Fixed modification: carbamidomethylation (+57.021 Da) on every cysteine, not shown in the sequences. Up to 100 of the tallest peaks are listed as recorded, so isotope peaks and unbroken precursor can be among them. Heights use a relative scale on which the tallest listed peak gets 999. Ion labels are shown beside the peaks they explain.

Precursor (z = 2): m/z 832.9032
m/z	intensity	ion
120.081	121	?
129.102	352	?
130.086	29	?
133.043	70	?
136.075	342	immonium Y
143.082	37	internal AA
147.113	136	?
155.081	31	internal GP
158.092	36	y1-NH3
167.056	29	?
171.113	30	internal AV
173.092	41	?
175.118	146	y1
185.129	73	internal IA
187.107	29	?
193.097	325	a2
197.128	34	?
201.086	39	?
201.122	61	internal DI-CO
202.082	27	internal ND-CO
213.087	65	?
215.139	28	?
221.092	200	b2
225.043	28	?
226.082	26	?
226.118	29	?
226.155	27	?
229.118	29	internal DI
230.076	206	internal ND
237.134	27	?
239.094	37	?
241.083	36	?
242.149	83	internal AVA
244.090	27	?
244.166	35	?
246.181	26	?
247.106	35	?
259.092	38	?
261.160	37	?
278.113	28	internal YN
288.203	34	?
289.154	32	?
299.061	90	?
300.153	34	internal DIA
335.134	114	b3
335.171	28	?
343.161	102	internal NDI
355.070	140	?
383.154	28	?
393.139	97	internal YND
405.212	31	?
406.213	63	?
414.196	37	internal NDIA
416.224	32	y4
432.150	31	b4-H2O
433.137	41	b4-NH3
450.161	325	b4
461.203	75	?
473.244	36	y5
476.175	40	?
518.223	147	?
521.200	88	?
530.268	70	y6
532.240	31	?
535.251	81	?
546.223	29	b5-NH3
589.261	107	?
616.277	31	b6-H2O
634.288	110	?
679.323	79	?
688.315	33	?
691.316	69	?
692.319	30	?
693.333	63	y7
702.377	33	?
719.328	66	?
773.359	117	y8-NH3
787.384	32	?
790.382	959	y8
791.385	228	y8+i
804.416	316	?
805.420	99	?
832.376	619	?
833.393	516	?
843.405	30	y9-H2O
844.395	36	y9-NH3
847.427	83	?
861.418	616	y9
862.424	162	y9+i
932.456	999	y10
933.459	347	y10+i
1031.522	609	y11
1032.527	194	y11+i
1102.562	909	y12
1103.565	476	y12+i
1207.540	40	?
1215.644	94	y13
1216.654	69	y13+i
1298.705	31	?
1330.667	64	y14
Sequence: GYNDIAVAAPYGGPSGR (99%)
Modified residues: none | Chemical formula: C73H109N21O24 | Calculated mass: 1663.7954 Da | Error: -2.2 ppm | Backbone bonds with an ion: 13 of 16 | Protein: Integrin alpha-IIb (ITGA2B, P08514) | Protein positions: 401-417 | Neutral mass: 1663.792 Da | Stretches of unproven order: G1-Y2, P14-G16

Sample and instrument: This sample is of Homo sapiens origin. The sample: clinical group: rheumatoid arthritis; material: CD14+ monocytes; treatment: tocilizumab; time: 4 months; method: LC-MS/MS Q Exactive. Fragmentation | HCD.